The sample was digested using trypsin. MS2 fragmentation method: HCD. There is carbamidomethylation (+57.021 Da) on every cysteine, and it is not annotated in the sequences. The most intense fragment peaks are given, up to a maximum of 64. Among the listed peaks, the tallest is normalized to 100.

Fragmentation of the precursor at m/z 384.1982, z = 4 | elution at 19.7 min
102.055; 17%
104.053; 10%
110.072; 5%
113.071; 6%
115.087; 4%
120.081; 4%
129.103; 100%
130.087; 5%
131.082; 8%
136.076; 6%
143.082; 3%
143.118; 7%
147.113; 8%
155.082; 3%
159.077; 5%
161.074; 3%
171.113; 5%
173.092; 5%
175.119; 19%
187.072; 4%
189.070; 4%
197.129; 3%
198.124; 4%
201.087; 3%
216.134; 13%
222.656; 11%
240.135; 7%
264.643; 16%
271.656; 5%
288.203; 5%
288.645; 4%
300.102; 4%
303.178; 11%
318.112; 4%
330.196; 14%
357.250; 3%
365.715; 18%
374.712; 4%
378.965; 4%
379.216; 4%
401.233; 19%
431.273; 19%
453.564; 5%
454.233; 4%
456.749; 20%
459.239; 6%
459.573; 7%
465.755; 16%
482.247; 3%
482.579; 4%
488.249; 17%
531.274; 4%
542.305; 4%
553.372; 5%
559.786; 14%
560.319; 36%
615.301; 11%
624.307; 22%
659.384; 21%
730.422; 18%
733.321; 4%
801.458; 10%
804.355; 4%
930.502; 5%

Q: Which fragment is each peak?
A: y1 +R = 175.119; y2 +Q = 303.178; y3 +K = 431.273; y4 +E = 560.319; y5 +V = 659.384; y5(2+) = 330.196; y6 +A = 730.422; y6(2+) = 365.715; y7 +A = 801.458; y7(2+) = 401.233; y8 +E = 930.502; y8(2+) = 465.755; y9(2+) +M = 531.274; y10(2+) +G = 559.786; y11(2+) +E = 624.307; y12(3+) +K = 459.239; y13(3+) +S = 488.249; b2 +AS = 159.077; b7 = 733.321; b8 +A = 804.355; y4-H2O = 542.305; y4-H2O(2+) = 271.656; y8-H2O(2+) = 456.749; y11-H2O(2+) = 615.301; a2 = 131.082; int(AA-CO) = 115.087; int(AA) = 143.082; int(AV-CO) = 143.118; int(GM-CO) = 161.074; int(AV) = 171.113; int(EA-CO) = 173.092; int(EG) = 187.072; int(GM) = 189.070; int(SK-H2O) = 198.124; int(EA) = 201.087; int(SK) = 216.134; int(EGM-H2O) = 300.102; int(EGM) = 318.112; imm(E) = 102.055; imm(M) = 104.053; y12(3+) iso1 = 459.573

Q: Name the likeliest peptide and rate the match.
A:
1. ASKEGMEAAVEKQR: confident

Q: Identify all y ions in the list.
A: y1, y2, y3, y4, y5, y6, y7, y8, y9, y10, y11, y12 and y13.

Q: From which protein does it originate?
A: 5'-3' exoribonuclease 2 (XRN2, Q9H0D6), residues 121 to 134.

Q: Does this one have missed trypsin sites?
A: 2, namely after K3 and K12.